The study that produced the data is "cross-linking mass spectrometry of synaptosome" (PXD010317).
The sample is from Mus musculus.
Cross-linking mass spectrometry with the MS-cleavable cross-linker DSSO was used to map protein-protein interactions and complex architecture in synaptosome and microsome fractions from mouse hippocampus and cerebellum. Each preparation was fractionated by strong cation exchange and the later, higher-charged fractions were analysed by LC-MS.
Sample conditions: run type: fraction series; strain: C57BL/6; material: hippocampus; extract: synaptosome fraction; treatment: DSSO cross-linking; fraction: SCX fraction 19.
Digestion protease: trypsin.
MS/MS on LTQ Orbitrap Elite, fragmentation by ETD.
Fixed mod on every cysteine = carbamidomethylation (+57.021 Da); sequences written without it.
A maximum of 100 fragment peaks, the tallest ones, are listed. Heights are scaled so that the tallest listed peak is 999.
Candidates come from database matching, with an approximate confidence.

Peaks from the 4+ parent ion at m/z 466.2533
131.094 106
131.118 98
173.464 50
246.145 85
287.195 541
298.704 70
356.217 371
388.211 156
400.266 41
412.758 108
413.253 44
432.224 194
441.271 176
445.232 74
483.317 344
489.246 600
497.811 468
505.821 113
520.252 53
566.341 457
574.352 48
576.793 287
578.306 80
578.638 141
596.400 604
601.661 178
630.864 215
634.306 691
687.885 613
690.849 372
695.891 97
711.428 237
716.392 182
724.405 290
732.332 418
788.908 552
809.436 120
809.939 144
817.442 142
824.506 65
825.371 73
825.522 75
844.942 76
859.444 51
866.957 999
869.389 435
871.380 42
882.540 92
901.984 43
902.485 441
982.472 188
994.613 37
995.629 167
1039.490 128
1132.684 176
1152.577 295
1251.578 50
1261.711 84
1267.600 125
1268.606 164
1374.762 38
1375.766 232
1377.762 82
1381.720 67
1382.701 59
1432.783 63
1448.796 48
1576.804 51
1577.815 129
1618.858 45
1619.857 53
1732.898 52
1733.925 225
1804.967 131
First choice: LDWGNEHLGLDLVPRK [99%]
Modified residues: none; Protein: Dedicator of cytokinesis protein 3 (Dock3, Q8CIQ7); Residues: 150-165; Species: Mus musculus; Stretches of unproven order: V13-P14
Identified fragments:
131.094	z1
131.118	c1
246.145	c2
287.195	z2
298.704	z5++
356.217	z6++
400.266	y3
412.758	z7++
432.224	c3
441.271	z8++
483.317	z4
489.246	c4
497.811	z9++
520.252	c9++
566.341	z10++
576.793	c10++
578.306	c15+++
578.638	c15+++ isotope
596.400	z5
630.864	z11++
634.306	c11++
687.885	z12++
690.849	c12++
711.428	z6
716.392	z13++
732.332	c6
788.908	c14++
809.436	z14++
809.939	z14++ isotope
824.506	z7
825.522	z7+H
866.957	c15++
869.389	c7
882.540	z8+H
982.472	c8
994.613	z9
995.629	z9+H
1039.490	c9
1132.684	z10+H
1152.577	c10
1267.600	c11
1268.606	c11 isotope
1374.762	z12
1375.766	z12+H
1432.783	z13+H
1576.804	c14
1618.858	z14+H
1619.857	z14+H isotope
1732.898	c15